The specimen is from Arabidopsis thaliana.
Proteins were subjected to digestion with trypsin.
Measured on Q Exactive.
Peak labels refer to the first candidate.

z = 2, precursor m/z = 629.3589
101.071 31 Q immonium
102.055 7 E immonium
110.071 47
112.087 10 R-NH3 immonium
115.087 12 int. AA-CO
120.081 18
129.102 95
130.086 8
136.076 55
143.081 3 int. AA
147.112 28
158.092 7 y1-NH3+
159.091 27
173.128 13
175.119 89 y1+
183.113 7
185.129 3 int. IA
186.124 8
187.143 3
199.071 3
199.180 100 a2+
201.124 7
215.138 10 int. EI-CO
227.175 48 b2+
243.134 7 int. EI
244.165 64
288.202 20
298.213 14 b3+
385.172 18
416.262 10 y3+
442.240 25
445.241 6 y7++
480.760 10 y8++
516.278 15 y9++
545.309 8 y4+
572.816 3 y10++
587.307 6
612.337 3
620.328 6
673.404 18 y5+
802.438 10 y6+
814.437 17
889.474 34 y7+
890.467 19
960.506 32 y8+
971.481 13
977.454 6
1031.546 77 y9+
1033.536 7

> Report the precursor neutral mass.
1256.703 Da, calculated as (m/z − 1.00728) × 2.

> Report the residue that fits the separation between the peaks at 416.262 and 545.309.
The spacing of 129.047 matches glutamate (E), whose residue mass is 129.043.

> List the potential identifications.
LIAASEKEIQR
Confidence in the match: near certain, 99%
Other possibilities: n/a

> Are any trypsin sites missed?
1 missed: after K7.

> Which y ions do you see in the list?
y1, y3, y4, y5, y6, y7, y8, y9 and y10.

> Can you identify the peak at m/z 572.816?
Ion y10++ is the peak at m/z 572.816: the last 10 residues (IAASEKEIQR), charge 2+.